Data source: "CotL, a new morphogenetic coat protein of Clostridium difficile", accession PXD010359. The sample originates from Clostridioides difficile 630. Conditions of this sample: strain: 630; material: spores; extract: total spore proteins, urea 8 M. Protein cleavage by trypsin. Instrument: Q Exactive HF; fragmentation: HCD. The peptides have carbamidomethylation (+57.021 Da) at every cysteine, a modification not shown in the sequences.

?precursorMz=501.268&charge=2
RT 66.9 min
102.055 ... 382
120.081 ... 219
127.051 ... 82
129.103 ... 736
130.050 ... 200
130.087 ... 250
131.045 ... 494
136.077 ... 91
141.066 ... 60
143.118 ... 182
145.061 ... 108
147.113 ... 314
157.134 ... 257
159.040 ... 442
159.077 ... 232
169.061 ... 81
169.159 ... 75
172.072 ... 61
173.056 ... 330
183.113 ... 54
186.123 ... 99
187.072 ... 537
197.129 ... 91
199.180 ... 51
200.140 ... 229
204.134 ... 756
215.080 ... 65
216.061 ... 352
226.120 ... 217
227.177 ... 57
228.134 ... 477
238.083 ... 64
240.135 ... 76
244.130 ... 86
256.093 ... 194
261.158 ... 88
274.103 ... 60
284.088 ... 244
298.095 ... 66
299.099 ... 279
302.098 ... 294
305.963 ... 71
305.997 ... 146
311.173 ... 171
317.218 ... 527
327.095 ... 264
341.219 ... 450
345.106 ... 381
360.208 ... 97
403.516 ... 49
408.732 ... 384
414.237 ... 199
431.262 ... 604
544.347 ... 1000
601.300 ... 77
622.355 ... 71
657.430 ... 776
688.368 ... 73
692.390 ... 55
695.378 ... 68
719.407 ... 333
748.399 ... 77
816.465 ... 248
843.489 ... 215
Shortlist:
#1 (carb)-DGEILNIGK	90%
Formula: C42H72N12O16 | Theoretical neutral mass: 1000.5189 Da | Bond coverage: 8 of 8 | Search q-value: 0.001 | Observed mass: 1000.521 Da | Order not fixed by the main ion series: none
Labelled peaks: imm. E (102.055), y1-18 (129.103), y1-17 (130.087), a1 (131.045), y1 (147.113), b1 (159.040), int. GE-28 (159.077), int. GE-18 (169.061), y2-18 (186.123), int. GE (187.072), int. IL-28 (199.180), int. LN-28 (200.140), y2 (204.134), b2 (216.061), int. IL (227.177), int. LN (228.134), y3 (317.218), b3-18 (327.095), int. ILN (341.219), b3 (345.106), y4-17 (414.237), y4 (431.262), y5 (544.347), y6 (657.430), y8 (843.489)